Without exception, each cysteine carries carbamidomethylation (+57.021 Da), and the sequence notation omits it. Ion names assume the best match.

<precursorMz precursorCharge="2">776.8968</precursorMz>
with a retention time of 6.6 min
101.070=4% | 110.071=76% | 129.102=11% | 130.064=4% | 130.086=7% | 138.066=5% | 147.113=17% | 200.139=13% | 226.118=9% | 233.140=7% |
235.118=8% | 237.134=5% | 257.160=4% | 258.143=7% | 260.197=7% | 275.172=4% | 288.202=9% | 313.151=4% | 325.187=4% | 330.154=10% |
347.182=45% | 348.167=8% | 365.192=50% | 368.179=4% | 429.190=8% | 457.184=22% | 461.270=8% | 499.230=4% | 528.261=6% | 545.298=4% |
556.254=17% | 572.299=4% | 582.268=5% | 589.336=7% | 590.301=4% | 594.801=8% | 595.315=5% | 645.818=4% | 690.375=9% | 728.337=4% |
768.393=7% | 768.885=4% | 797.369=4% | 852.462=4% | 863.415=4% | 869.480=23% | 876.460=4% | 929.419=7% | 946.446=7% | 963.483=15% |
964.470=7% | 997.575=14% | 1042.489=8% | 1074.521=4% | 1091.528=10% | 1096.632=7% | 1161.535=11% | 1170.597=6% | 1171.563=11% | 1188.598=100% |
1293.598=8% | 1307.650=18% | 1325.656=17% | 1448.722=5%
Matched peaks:
* 101.07 = Imm-Q
* 110.07 = Imm-H
* 129.10 = y_1-H2O
* 130.09 = y_1-NH3
* 147.11 = y_1
* 200.14 = a_2
* 226.12 = PQ internal
* 235.12 = HP internal
* 260.20 = y_2
* 313.15 = PQS internal
* 347.18 = b_3-H2O
* 348.17 = b_3-NH3
* 365.19 = b_3
* 461.27 = y_4
* 499.23 = PQSW internal
* 572.30 = b_5-H2O
* 589.34 = y_5
* 590.30 = b_5
* 594.80 = y_10 2+
* 690.38 = y_6
* 728.34 = PQSWTQ internal
* 768.39 = parent-NH3 2+
* 863.42 = b_7
* 876.46 = y_7
* 946.45 = b_8-H2O
* 963.48 = y_8
* 964.47 = b_8
* 1074.52 = b_9-H2O
* 1161.54 = b_10-H2O
* 1170.60 = y_10-H2O
* 1171.56 = y_10-NH3
* 1188.60 = y_10
* 1293.60 = b_11
* 1307.65 = y_11-H2O
* 1325.66 = y_11
Peptide: NLHPQSWTQSNIK
Reliability: 0.99
Molecular formula: C68H105N21O21
Precursor error: -0.2 ppm
Bond coverage: 9 of 12
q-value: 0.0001
Neutral mass: 1551.779 Da

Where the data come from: Digested with trypsin. Which instrument? Orbitrap Fusion Lumos.